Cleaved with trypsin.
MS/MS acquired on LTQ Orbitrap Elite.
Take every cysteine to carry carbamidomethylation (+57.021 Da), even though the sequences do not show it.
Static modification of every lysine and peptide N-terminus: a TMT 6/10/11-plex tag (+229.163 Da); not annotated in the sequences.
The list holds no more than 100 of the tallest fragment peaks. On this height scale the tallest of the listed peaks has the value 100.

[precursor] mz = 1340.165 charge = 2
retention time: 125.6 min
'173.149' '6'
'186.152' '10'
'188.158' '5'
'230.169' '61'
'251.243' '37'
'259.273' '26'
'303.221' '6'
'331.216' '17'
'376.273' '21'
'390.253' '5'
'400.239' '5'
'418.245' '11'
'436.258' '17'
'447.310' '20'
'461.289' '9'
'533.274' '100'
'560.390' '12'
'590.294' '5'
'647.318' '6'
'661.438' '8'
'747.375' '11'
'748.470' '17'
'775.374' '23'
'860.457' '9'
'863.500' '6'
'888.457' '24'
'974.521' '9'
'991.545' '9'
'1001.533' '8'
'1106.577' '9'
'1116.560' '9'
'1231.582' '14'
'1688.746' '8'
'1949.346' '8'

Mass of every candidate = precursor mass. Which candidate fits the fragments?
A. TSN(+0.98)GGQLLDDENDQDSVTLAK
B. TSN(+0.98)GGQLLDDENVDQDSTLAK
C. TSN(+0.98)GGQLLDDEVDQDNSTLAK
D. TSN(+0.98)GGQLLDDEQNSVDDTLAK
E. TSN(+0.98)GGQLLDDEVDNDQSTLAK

Candidate B. Matched b and y fragment ions: 14 for A, 18 for B, 15 for C, 14 for D and 16 for E.

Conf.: 99%
Ion assignments:
230.169 intact tag
303.221 a1
331.216 b1
376.273 y1
390.253 a2
400.239 b2-H2O
418.245 b2
447.310 y2
533.274 b3
560.390 y3
590.294 b4
647.318 b5
661.438 y4
747.375 a6
748.470 y5
775.374 b6
860.457 a7
863.500 y6
888.457 b7
974.521 y7-NH3
991.545 y7
1001.533 b8
1106.577 y8
1116.560 b9
1231.582 b10
1688.746 b14